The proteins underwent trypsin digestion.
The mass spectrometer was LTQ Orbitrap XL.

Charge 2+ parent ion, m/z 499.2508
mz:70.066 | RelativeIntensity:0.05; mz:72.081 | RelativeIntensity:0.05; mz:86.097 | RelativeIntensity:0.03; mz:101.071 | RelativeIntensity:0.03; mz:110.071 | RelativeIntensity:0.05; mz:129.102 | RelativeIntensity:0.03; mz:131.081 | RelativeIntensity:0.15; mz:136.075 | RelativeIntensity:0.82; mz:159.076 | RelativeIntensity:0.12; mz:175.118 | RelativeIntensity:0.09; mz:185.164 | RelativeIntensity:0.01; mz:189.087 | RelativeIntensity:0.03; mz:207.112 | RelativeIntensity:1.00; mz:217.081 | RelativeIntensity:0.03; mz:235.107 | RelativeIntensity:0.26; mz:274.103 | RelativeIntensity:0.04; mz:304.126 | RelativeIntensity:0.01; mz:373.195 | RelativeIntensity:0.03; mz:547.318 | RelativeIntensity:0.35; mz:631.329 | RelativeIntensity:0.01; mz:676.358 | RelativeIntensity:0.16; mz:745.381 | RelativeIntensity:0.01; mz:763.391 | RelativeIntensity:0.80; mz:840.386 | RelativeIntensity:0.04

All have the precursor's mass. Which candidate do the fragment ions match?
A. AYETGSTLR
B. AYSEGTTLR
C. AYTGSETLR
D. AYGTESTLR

Option B. b and y ion matches: 3 for A, 5 for B, 3 for C and 3 for D.

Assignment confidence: firm, 98%
Interpreted peaks: 207.112 = a_2 | 136.075 = Imm-Y | 763.391 = y_7 | 547.318 = y_5 | 235.107 = b_2 | 676.358 = y_6 | 131.081 = internal GT-CO | 159.076 = internal GT | 175.118 = y_1 | 274.103 = internal SEG | 217.081 = internal SE | 86.097 = Imm-L/I | 189.087 = internal SE-CO | 373.195 = y_7-H2O 2+ | 304.126 = b_3-H2O | 745.381 = y_7-H2O